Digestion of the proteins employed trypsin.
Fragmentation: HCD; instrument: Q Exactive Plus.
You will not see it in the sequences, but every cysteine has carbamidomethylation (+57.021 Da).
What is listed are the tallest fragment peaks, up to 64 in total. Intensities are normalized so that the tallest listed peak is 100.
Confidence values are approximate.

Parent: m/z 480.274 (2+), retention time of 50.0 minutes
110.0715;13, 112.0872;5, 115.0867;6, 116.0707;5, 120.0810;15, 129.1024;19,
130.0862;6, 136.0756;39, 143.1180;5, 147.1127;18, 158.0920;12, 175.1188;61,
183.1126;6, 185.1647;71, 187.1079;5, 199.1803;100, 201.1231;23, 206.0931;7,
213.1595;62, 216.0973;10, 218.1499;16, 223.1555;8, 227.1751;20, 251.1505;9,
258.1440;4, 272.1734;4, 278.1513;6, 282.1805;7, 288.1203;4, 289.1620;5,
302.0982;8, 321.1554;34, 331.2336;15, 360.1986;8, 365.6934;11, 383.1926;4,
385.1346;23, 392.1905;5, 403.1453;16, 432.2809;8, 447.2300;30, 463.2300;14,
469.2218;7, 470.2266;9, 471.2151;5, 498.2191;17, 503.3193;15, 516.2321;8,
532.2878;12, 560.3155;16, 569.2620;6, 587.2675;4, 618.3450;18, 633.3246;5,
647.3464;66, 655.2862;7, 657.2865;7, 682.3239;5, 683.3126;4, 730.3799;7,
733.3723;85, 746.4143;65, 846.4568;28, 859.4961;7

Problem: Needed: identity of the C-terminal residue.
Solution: K (lysine).

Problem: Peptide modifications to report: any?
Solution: No modification to report.

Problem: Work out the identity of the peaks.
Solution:
- y1, 147.1127
- y2, 218.1499
- y3, 331.2336
- y4, 432.2809
- y5, 503.3193
- y6, 618.3450
- y7, 733.3723
- y8, 846.4568
- b2, 227.1751
- y1-H2O, 129.1024
- y1-NH3, 130.0862
- y2-NH3, 201.1231
- a2, 199.1803
- int. DAT, 288.1203
- int. DDA, 302.0982
- int. DDAT, 403.1453

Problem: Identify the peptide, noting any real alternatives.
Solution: LLDDATLAK [0.99]

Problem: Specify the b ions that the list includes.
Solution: b2.

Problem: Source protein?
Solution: Keratin, type I cuticular Ha7 (KRT37, O76014), residues 213 to 221; the same sequence is also encoded elsewhere (other genes: 1).